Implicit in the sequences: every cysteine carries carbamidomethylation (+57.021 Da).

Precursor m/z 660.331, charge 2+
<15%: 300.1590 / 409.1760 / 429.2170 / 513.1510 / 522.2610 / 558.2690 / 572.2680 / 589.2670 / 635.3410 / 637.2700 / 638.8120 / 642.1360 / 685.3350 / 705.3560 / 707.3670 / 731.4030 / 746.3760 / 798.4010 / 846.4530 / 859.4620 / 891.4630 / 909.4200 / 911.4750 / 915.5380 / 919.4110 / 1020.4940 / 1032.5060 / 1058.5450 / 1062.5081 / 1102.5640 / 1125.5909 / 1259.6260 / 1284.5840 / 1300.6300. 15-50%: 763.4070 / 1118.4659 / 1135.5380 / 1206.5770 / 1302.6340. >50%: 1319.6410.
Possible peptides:
1. IADEQQLLM[+15.9949]DK 99%
PTMs: oxidation on M9
Chemical formula: C55H94N14O21S
Monoisotopic mass: 1318.6439 Da
Share of listed intensity explained: 33%
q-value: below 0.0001
From protein: Intraflagellar Transport Protein 20 (AM587_10017044, W2MKW8)
Peak labels:
| m/z | ion |
|---|---|
| 409.1760 | y3 |
| 522.2610 | y4 |
| 635.3410 | y5 |
| 763.4070 | y6 |
| 891.4630 | y7 |
| 1020.4940 | y8 |
| 1135.5380 | y9 |
| 1206.5770 | y10 |
| 300.1590 | b3 |
| 798.4010 | b7 |
| 911.4750 | b8 |
| 746.3760 | y6-NH3 |

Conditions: In terms of species, the sample is from Phytophthora nicotianae. The sample: material: zoospore flagella membrane fraction; time: zoospore stage; medium: V8 liquid medium, then 2% water agar for 7 days, zoospores released in water; extract: membrane-enriched (Mem-PER), SDS-PAGE gel band in-gel tryptic digest. Enzyme: trypsin. Instrument = timsTOF Pro.